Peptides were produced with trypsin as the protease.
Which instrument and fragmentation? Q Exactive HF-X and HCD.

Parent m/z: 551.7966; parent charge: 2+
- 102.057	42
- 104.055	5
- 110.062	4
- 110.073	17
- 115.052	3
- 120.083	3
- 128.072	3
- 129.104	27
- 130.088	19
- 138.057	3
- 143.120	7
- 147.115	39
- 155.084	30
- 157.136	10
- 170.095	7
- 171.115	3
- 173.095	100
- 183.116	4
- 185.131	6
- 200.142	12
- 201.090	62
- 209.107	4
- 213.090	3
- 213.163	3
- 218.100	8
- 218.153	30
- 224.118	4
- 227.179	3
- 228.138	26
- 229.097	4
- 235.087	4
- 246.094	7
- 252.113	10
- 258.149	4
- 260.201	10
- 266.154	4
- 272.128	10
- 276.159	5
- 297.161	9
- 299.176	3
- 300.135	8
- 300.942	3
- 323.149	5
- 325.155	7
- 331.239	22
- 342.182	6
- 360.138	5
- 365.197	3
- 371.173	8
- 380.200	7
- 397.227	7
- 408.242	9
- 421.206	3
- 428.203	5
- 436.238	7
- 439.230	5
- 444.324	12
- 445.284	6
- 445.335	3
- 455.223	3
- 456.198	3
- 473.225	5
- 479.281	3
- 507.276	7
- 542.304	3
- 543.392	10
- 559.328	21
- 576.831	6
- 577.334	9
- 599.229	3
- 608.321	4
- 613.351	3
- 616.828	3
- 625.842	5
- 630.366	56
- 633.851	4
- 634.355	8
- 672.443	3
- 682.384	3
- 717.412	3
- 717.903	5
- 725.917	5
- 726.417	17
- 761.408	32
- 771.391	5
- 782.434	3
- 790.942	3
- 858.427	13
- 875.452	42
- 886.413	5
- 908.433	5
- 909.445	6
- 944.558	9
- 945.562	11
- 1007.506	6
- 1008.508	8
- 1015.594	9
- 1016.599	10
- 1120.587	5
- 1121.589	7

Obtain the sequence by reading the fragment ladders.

The 2+ precursor ion, m/z 551.7966, has neutral mass 1101.579 Da.

y series, C-terminal end first, starting from the mass of water plus a proton (19.018):
y1 147.115: +128.097 = K
y2 260.201: +113.086 = L/I
y3 331.239: +71.038 = A
y4 445.284: +114.045 = N
y5 559.328: +114.044 = N
y6 630.366: +71.038 = A
y7 761.408: +131.042 = M
y8 875.452: +114.044 = N
The gap from the last y ion to the whole peptide (MH+) is 227.13, which corresponds to perhaps A + R, or L/I + N, or Q + V (order unknown)

Start at 1.007 (a proton) and follow the b series from the N-terminus:
b ion 115.052: +114.045 = a gap consistent with N, or G + G
b ion 228.138: +113.086 = L/I
b ion 342.182: +114.044 = N
b ion 473.225: +131.043 = M

Sequence with mass gaps: [114.045 Da]LNMANNALK. Leu and Ile weigh the same, so both are written L.

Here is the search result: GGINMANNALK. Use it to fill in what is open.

The gap of 114.045 is GG, calculated 114.043.
The whole peptide comes to 1101.560 Da, against 1101.579 measured.

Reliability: 99%
Explained peaks:
mz,ion
147.12,y1
260.20,y2
331.24,y3
445.28,y4
559.33,y5
630.37,y6
761.41,y7
875.45,y8
115.05,b2
228.14,b3
342.18,b4
473.23,b5
129.10,y1-H2O
130.09,y1-NH3
542.30,y5-NH3
858.43,y8-NH3
325.16,b4-NH3
456.20,b5-NH3
200.14,a3
299.18,internal NAL
300.14,internal ANN
371.17,internal ANNA
104.06,immonium M